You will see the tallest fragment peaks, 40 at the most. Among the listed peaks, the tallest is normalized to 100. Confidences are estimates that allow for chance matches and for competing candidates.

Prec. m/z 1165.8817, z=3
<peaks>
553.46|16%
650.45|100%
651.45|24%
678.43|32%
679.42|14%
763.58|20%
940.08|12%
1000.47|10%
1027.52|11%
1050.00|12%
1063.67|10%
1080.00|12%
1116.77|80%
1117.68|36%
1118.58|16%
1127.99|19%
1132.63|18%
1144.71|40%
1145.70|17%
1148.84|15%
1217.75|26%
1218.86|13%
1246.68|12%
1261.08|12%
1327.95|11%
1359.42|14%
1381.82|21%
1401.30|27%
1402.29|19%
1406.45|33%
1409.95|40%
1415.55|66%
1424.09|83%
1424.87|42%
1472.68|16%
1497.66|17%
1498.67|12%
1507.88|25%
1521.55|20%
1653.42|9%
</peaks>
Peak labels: nothing assigned
Likeliest peptide: unidentified

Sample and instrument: The biological source of the sample is Arabidopsis thaliana. Protease for the digest: trypsin. Source instrument: LTQ Orbitrap Velos. The fragment scans are low resolution (about ±0.5 m/z).